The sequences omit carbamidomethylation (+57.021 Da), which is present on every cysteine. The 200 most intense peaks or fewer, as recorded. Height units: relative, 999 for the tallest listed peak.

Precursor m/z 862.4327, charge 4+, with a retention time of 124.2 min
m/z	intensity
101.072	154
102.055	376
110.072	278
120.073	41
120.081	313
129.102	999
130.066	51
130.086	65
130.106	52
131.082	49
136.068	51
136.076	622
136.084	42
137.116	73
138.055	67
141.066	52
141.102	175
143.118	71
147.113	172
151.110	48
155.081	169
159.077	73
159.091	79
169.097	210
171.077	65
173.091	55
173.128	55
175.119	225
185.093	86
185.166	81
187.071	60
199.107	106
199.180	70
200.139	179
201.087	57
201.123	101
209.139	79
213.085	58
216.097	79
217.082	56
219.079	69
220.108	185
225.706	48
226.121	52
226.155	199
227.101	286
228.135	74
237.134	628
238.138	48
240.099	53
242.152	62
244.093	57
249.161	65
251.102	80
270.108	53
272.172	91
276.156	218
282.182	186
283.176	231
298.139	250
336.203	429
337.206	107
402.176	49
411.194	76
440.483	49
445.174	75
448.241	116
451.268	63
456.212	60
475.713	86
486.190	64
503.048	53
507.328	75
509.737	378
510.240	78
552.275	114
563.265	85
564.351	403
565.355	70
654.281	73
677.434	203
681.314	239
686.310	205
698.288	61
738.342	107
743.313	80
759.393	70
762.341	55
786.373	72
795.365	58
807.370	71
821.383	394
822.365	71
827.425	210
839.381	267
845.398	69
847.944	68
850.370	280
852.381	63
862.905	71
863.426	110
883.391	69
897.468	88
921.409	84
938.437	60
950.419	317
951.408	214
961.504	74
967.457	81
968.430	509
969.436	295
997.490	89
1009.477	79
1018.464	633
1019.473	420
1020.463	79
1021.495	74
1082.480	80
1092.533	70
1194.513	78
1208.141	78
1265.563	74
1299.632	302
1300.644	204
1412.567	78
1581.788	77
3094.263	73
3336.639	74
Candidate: VHVSEEGTEPEAM(+15.99)LQVLGPKPALPAGTEDTAKE
Certainty: almost certain, 99%
Mods: oxidation on M13
Elemental formula: C148H240N38O54S
Precursor mass error: +2.7 ppm
Matched intensity: 49%
Taxon: Homo sapiens
Annotation:
101.072 → imm Q
102.055 → imm E
110.072 → imm H
130.066 → y2-NH3(2+)
209.139 → a2
237.134 → b2
238.138 → b2 iso1
276.156 → y2
282.182 → int PAL
283.176 → int GPK
298.139 → int PEA
336.203 → b3
337.206 → b3 iso1
411.194 → b8-H2O(2+)
445.174 → int PEAM(+15.99)
448.241 → y4
475.713 → b9-H2O(2+)
507.328 → int PKPAL
509.737 → y10(2+)
510.240 → y10(2+) iso1
552.275 → b5
563.265 → y5
681.314 → b6
686.310 → int PEAM(+15.99)LQ
738.342 → b7
821.383 → b8-H2O
839.381 → b8
847.944 → y17(2+)
850.370 → y8
897.468 → y18(2+)
921.409 → y9
950.419 → b9-H2O
961.504 → y19(2+)
968.430 → b9
969.436 → b9 iso1
1018.464 → y10
1019.473 → y10 iso1
1194.513 → b11
1265.563 → b12
1299.632 → y13
1300.644 → y13 iso1
1412.567 → b13
1581.788 → y16

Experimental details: Material from Homo sapiens was analysed. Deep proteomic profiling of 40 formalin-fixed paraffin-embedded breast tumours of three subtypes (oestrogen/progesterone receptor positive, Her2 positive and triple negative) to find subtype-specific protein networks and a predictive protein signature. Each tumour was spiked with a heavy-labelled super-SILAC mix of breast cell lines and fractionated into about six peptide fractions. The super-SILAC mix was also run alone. Experimental condition: material: breast tumour tissue (FFPE) spiked with super-SILAC mix. The fragmentation method was HCD.